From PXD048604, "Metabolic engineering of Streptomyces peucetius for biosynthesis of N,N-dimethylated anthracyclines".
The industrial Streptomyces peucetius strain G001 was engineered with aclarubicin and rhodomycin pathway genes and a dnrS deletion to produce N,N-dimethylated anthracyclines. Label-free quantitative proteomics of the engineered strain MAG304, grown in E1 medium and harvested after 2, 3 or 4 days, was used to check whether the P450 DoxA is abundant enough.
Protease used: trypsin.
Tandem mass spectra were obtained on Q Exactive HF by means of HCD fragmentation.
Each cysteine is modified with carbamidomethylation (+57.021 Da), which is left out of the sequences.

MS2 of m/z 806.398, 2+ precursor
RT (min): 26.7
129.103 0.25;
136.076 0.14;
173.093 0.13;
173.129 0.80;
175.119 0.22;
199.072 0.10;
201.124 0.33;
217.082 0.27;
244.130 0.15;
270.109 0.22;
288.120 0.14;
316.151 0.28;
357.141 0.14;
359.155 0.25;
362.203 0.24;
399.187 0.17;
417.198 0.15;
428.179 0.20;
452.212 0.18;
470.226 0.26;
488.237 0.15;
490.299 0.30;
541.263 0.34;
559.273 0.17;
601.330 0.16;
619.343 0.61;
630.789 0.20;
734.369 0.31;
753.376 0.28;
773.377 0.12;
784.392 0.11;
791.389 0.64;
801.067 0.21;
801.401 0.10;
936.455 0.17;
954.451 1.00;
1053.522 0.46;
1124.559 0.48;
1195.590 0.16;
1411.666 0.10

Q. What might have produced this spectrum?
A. SIDTAAVYGN[Deamidated]EKGTGK (prob. 0.99)

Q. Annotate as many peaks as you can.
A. 129.103 y1-H2O+ | 136.076 imm. Y | 173.093 TA internal | 173.129 a2+ | 199.072 DT-H2O internal | 201.124 b2+ | 217.082 DT internal | 244.130 TAA internal | 270.109 DTA-H2O internal | 288.120 DTA internal | 316.151 b3+ | 359.155 DTAA internal | 362.203 y4+ | 399.187 b4-H2O+ | 417.198 b4+ | 470.226 b5-H2O+ | 488.237 b5+ | 490.299 y5+ | 541.263 b6-H2O+ | 559.273 b6+ | 601.330 y6-H2O+ | 619.343 y6+ | 734.369 y7+ | 773.377 y8-H2O+ | 791.389 y8+ | 954.451 y9+ | 1053.522 y10+ | 1124.559 y11+ | 1195.590 y12+ | 1411.666 y14+

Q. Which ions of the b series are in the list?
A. b2, b3, b4, b5 and b6.

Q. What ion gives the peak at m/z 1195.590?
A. The peak at m/z 1195.590 belongs to y12+, i.e. the last 12 residues (AAVYGNEKGTGK), charge 1+.

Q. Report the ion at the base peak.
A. What appears at m/z 954.451 is y9+, namely the last 9 residues (YGNEKGTGK), charge 1+.